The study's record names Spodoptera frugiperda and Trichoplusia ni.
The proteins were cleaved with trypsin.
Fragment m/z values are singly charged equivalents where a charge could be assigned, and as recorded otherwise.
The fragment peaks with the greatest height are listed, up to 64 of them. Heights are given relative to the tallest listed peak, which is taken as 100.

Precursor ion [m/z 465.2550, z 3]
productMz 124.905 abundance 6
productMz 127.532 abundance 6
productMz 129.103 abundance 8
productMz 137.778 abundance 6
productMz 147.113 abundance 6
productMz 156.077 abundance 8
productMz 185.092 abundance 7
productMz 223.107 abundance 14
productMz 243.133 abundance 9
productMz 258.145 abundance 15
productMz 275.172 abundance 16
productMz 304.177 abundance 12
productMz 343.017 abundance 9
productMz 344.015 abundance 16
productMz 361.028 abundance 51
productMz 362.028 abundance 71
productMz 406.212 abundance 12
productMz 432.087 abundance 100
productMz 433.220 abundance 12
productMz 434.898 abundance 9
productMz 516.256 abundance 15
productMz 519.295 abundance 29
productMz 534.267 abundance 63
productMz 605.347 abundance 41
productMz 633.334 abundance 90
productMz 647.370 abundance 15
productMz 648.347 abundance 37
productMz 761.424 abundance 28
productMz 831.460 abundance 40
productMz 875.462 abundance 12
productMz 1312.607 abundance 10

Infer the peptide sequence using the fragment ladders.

The precursor appears at m/z 465.2550 with charge 3+; its neutral mass is 1392.743 Da.

For the y series, read from the C-terminus and start from water plus a proton (19.018):
y1 147.113: +128.095 = K
y2 275.172: +128.059 = Q
y3 406.212: +131.040 = M
y4 519.295: +113.083 = L/I
y6 761.424: +242.129 = a mass that would fit E + L/I, or K + N
Beyond the last y ion, up to the whole peptide (MH+): 632.33 = residues not identified by this step

b ions, from the N-terminus, starting at a proton (1.007):
b2 304.177: +303.170 = a mass that would fit F + R
b3 433.220: +129.043 = E
b4 534.267: +101.047 = T
b5 633.334: +99.067 = V
b7 875.462: +242.128 = a mass that would fit E + L/I, or K + N

These singly charged ions give only part of the sequence: [gap 303.170]ETV[gap 242.128]LMQK. L is written for L/I.

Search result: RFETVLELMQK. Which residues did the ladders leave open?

The gap of 303.170 is RF, calculated 303.170.
The gap of 242.128 is LE, calculated 242.127.
Calculated mass 1392.744 Da; observed 1392.743 Da.

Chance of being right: 99%
Fragment assignments: [(147.113, "y1"), (275.172, "y2"), (406.212, "y3"), (519.295, "y4"), (761.424, "y6"), (304.177, "b2"), (433.220, "b3"), (534.267, "b4"), (633.334, "b5"), (875.462, "b7"), (129.103, "y1-18"), (258.145, "y2-17"), (516.256, "b4-18"), (243.133, "internal LE")]